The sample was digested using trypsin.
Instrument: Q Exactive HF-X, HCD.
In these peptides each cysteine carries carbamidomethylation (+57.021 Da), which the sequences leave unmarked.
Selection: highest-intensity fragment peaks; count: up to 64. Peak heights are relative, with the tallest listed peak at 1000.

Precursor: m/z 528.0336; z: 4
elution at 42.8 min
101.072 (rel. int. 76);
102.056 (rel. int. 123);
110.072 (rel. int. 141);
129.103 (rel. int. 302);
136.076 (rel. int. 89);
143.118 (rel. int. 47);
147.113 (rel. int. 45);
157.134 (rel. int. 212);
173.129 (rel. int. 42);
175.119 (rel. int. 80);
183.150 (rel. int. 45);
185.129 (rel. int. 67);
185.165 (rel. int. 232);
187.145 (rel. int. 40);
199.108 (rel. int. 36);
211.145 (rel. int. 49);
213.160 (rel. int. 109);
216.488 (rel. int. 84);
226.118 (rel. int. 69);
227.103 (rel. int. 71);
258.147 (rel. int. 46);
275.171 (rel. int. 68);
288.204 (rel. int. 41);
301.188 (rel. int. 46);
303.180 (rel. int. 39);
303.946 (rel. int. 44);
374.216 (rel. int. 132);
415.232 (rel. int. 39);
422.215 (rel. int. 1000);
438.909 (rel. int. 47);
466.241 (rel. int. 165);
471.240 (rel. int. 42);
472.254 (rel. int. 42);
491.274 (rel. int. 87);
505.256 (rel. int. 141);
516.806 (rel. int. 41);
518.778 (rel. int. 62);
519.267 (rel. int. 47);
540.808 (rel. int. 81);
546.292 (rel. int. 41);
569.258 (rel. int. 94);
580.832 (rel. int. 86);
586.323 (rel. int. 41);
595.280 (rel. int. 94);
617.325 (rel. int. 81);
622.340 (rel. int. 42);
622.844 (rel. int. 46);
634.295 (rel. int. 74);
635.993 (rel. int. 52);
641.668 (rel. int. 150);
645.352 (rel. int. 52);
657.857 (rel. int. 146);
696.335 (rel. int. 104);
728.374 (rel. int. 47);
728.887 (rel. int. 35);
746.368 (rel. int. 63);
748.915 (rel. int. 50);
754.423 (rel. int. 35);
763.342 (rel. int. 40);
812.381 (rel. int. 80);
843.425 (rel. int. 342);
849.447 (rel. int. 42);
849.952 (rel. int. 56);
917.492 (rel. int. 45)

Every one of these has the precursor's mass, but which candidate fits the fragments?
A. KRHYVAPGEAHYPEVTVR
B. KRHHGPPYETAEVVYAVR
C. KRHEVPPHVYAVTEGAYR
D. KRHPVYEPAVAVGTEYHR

Answer: C (KRHEVPPHVYAVTEGAYR). Matched ions (b and y): 1 for A, 1 for B, 11 for C and 2 for D.

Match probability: 99%
Explained peaks:
102.056 → immonium E
110.072 → immonium H
136.076 → immonium Y
175.119 → y1
374.216 → b6(2+)
415.232 → b10(3+)
438.909 → b11(3+)
466.241 → y4
491.274 → b8(2+)
540.808 → b9(2+)
595.280 → y5
622.340 → b10(2+)
622.844 → b10(2+) 13C
657.857 → b11(2+)
696.335 → y6
748.915 → b13-H2O(2+)